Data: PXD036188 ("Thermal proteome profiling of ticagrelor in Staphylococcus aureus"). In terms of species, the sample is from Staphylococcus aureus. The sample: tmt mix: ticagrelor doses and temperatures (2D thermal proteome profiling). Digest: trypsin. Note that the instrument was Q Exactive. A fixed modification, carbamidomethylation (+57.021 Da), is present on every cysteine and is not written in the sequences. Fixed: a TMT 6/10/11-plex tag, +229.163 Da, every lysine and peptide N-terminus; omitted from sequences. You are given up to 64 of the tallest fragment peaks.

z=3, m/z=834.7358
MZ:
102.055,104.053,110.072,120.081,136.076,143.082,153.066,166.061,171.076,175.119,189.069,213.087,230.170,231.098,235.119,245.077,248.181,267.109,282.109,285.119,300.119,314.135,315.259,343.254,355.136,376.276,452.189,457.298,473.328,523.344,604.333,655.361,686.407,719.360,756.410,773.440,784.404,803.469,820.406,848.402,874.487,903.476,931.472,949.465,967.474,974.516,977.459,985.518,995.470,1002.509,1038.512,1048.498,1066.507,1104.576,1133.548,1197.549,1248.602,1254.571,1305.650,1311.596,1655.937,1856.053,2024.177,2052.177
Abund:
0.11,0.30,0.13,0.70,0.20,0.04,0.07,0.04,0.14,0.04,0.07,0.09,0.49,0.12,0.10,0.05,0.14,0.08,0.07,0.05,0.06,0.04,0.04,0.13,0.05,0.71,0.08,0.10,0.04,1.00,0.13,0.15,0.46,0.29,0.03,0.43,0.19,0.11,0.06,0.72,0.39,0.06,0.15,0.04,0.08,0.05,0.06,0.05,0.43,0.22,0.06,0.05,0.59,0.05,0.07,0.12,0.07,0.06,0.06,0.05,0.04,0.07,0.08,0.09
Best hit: LNM(+15.99)DEFAMGGSTETSYFK
Reliability: 99%
PTMs: oxidation on M3 | Formula: C104[13C]8H170N22[15N]2O36S2 | Matched intensity: 84% | Bonds covered: 16 of 17 | Source protein: Glutamyl-tRNA(Gln) amidotransferase subunit A (gatA, P63488) | Protein's organism: Staphylococcus aureus | Neutral mass: 2501.186 Da | Residues whose order the peaks leave open: T12-E13
Fragment assignments: immonium E = 102.055, immonium M = 104.053, immonium F = 120.081, immonium Y = 136.076, int(MG) = 189.069, int(TE-H2O) = 213.087, cleaved tag = 230.170, int(TE) = 231.098, int(DE) = 245.077, a1 = 315.259, b1 = 343.254, y1 = 376.276, b2 = 457.298, y2 = 523.344, b3 = 604.333, b4-CH4SO = 655.361, y3 = 686.407, b4 = 719.360, y4-NH3 = 756.410, y4 = 773.440, b5-CH4SO = 784.404, a5 = 820.406, b5 = 848.402, y5 = 874.487, b6-CH4SO = 931.472, a6 = 967.474, b6-H2O = 977.459, y6-H2O = 985.518, b6 = 995.470, b7-CH4SO = 1002.509, a7 = 1038.512, b7-H2O = 1048.498, b7 = 1066.507, y7 = 1104.576, b8-CH4SO = 1133.548, b8 = 1197.549, b9 = 1254.571, y10 = 1305.650, b10 = 1311.596